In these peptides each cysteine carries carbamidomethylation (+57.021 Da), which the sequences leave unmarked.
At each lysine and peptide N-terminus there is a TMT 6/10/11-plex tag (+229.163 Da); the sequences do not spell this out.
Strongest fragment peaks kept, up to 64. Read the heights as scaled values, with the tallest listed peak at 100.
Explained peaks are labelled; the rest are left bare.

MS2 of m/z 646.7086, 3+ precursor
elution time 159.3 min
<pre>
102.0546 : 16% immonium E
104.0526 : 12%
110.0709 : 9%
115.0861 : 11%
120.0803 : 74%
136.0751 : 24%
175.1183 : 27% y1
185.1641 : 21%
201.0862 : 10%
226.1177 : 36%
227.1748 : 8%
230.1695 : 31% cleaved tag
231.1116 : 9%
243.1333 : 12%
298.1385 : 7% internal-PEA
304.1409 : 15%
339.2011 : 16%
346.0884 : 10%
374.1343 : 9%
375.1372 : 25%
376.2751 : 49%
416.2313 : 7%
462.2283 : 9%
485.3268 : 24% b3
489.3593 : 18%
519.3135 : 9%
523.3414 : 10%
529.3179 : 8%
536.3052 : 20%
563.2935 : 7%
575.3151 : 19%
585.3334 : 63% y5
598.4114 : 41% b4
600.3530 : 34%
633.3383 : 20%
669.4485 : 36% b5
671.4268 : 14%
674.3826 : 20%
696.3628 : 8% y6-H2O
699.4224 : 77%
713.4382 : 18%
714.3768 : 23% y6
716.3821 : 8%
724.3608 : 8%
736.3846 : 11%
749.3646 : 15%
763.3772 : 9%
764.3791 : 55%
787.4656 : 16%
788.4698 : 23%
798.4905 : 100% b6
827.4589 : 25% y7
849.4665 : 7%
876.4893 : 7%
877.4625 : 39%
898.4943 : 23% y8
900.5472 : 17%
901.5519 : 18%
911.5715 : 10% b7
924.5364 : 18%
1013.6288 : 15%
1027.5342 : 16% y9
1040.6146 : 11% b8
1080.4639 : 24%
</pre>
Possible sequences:
#1 AALLAELEALEPEALR	firm, 99%
PTMs: only the fixed ones
Precursor mass error: +0.2 ppm
Explained intensity: 33%
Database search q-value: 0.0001
Source protein: UDP-N-acetylglucosamine pyrophosphorylase 1 like 1 (UAP1L1, A0ABI7Z7D8)
Neutral mass: 1937.104 Da
Stretches of unproven order: A1-L3, P12-L15
Probable co-eluting peptide: IAEGVPQLLIVLTADR, 3+, precursor 646.39. Ions: 462.23 y4, 575.32 y5, 600.35 b4, 674.38 y6, 699.42 b5, 787.47 y7, 900.55 y8, 924.54 b7, 1013.63 y9

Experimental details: Sample origin: Felis catus. The study profiles metabolic reprogramming in the kidneys of domestic cats with spontaneous chronic kidney disease, comparing healthy controls, early-stage (IRIS 1/2) and late-stage (IRIS 3/4) CKD. Renal cortex and medulla proteomes were measured with TMT 6-plex multiplexing, with pooled reference channels in every set, alongside serum metabolomics and tissue RNA-seq. Recorded for this sample: material: kidney cortex. The protease used was trypsin. Instrument | Orbitrap Fusion Lumos.